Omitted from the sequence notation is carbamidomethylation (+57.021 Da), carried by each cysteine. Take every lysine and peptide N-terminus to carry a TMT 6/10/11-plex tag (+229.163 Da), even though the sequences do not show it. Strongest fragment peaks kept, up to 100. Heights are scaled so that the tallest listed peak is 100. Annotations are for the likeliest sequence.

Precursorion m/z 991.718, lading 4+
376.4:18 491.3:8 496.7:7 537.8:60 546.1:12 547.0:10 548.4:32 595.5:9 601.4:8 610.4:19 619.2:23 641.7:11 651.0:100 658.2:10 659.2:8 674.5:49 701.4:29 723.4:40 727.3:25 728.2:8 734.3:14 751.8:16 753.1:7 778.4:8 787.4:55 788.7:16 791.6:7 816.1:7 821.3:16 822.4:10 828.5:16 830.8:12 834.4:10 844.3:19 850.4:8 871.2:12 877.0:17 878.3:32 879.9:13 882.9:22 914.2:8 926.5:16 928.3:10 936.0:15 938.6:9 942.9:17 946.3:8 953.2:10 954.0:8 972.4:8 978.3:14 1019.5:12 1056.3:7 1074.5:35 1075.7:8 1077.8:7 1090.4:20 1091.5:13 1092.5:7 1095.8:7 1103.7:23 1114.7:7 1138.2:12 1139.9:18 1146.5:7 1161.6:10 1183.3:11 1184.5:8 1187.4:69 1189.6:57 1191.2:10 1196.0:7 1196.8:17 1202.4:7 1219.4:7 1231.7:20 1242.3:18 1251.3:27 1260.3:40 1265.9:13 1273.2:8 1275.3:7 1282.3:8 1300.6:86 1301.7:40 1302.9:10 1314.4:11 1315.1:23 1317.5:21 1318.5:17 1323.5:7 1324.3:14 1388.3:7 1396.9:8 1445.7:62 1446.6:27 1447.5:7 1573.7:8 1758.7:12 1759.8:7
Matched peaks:
* 376.4 = y1 +K
* 491.3 = y2 +D
* 548.4 = y3 +G
* 619.2 = y4 +A
* 734.3 = y5 +D
* 821.3 = y6 +S
* 878.3 = y7 +G
* 1074.5 = y9 +PV
* 537.8 = y9^2
* 1300.6 = y11 +PE
* 651.0 = y11^2
* 701.4 = y12^2 +T
* 751.8 = y13^2 +T
* 1573.7 = y14 +A
* 787.4 = y14^2
* 936.0 = y17^2 +PTV
* 1103.7 = y20^2 +PAS[Phospho]
* 1260.3 = y23^2 +PTD
* 1324.3 = y24^2 +Q
* 1388.3 = y25^2 +Q
* 658.2 = b4
* 1090.4 = b8
* 1189.6 = b9 +V
* 1317.5 = b10 +Q
* 723.4 = b11^2 +Q
* 1758.7 = b14 +PTD
* 1095.8 = b18^2
* 1146.5 = b19^2 +T
* 1196.0 = b20^2 +V
* 1231.7 = b21^2 +A
* 1282.3 = b22^2 +T
* 601.4 = y4-H2O
* 1275.3 = y24-H3PO4^2
* 727.3 = b5-H3PO4
* 1219.4 = b10-H3PO4
* 1273.2 = b22-H2O^2
* 1323.5 = b23-H2O^2
* 1396.9 = b25-H3PO4^2
* 1019.5 = y18^2 or b7
* 1445.7 = b25^2 or b11
* 728.2 = b5-H3PO4 isotope
* 822.4 = y6 isotope
* 1075.7 = y9 isotope
* 1301.7 = y11 isotope
* 1318.5 = b10 isotope
* 1759.8 = b14 isotope
Best hit: VEEAS[Phospho]PPAVQQPTDPAS[Phospho]PTVATTPEPVGSDAGDK
Estimated confidence: 98%
Runners-up: n/a
Modifications: phosphorylation on S5 and phosphorylation on S17
Share of listed intensity explained: 59%
Bond coverage: 21 of 33
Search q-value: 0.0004
Neutral mass: 3962.843 Da
Order taken from the database: V1-A4, S5-A8, P12-D14, P15-S17, P24-E25, P26-V27

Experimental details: Origin (species): Homo sapiens. Experimental condition: strain: HEK293T; material: cells; extract: phosphopeptide enrichment (Fe-NTA); fraction: 3. Proteolytic enzyme: trypsin. The measurements used Orbitrap Fusion Lumos as the mass spectrometer and CID for fragmentation. Fragment m/z values are accurate only to about 0.5.